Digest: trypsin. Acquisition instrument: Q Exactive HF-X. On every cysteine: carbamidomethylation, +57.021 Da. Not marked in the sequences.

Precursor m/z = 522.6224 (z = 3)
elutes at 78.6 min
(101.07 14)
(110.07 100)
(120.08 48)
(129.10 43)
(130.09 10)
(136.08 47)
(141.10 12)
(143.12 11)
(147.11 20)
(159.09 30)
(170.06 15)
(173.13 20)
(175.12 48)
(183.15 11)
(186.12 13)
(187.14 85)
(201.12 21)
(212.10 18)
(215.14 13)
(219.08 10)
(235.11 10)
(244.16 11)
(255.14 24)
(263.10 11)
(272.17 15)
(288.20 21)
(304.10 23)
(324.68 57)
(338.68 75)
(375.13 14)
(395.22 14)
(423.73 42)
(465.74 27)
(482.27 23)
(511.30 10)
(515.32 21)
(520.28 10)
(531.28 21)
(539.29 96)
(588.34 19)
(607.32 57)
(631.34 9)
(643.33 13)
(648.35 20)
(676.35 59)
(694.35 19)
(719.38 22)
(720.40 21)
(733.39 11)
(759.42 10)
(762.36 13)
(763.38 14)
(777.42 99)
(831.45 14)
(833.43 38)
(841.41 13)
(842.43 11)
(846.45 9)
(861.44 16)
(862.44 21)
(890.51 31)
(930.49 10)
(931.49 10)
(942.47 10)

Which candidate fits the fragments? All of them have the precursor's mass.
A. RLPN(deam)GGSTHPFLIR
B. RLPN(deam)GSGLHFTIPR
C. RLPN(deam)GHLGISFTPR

C: RLPN(deam)GHLGISFTPR.

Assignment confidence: fairly confident
Fragment assignments:
110.07: H immonium
120.08: F immonium
173.13: int(IS-CO)
175.12: y_1
201.12: int(IS)
235.11: int(SF)
255.14: y_2-NH3
272.17: y_2
338.68: b_6++
395.22: b_7++
423.73: b_8++
482.27: b_4
511.30: a_5
520.28: y_4
539.29: b_5
607.32: y_5
648.35: a_6
676.35: b_6
720.40: y_6
759.42: y_7-H2O
777.42: y_7
846.45: b_8
890.51: y_8